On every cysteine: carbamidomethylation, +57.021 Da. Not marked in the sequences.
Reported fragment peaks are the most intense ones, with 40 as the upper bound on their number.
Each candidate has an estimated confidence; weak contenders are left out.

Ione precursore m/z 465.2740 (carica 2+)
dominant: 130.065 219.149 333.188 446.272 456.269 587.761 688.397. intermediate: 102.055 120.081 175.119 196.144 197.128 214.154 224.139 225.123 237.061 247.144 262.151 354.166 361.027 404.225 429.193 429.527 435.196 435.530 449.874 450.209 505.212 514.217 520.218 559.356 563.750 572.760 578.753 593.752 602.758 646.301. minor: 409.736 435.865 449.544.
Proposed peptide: QLELISAR
Certainty: secure
PTMs: none
Cleavages seen: 5 of 7
Observed mass: 928.533 Da
Order taken from the database: Q1-L2, S6-A7
Marked peaks: [(102.055, "Imm-E"), (175.119, "y1"), (214.154, "a2"), (224.139, "b2-H2O"), (225.123, "b2-NH3"), (333.188, "y3"), (354.166, "b3-NH3"), (446.272, "y4"), (456.269, "prec-H2O 2+"), (559.356, "y5"), (688.397, "y6")]

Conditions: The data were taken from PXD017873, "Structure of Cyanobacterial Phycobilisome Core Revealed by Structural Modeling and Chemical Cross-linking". The origin of the sample is Synechocystis sp. PCC 6803 substr. GT-S. Sample conditions: treatment: BS3 chemical cross-linking. The digest was prepared with trypsin. Source instrument: Q Exactive HF.